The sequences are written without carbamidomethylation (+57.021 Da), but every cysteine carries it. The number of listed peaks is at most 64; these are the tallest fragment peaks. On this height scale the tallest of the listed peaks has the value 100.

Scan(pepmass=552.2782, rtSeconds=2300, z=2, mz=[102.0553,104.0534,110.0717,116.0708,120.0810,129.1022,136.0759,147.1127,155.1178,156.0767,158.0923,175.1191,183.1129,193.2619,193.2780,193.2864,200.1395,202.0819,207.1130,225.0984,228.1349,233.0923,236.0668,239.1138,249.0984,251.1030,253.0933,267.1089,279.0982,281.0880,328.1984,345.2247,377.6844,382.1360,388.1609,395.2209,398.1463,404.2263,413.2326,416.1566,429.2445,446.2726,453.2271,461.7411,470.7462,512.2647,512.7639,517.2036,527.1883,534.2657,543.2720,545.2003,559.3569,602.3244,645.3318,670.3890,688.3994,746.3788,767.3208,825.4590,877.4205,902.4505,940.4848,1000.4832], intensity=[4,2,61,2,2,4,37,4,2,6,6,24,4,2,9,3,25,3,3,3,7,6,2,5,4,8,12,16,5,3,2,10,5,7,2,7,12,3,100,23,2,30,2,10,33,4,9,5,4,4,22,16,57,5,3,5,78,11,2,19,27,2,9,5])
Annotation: y1 +R at 175.1191, y3 +GL at 345.2247, y4 +T at 446.2726, y5 +I at 559.3569, y6 +E at 688.3994, y7 +H at 825.4590, y7(2+) at 413.2326, y8 +D at 940.4848, y8(2+) at 470.7462, b2 +YD at 279.0982, b3 +H at 416.1566, b4 +E at 545.2003, y1-17 at 158.0923, y3-17 at 328.1984, y4-17 at 429.2445, y6-18 at 670.3890, y7-18(2+) at 404.2263, y8-18(2+) at 461.7411, b3-18 at 398.1463, b4-18 at 527.1883, a2 at 251.1030, a3 at 388.1609, a4 at 517.2036, precursor-18(2+) at 543.2720, internal DH-28 at 225.0984, internal HE-28 at 239.1138, internal HE-18 at 249.0984, internal DH at 253.0933, internal HE at 267.1089, internal DHE at 382.1360, immonium E at 102.0553, immonium H at 110.0717, immonium Y at 136.0759
Top candidate: YDHEITGLR, probability 99%
PTMs: none
Formula: C48H74N14O16
Intensity explained: 79%
Bond coverage: 7 of 8
Species: Homo sapiens
Neutral mass: 1102.542 Da

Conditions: organism=Homo sapiens. The fragments were produced by HCD.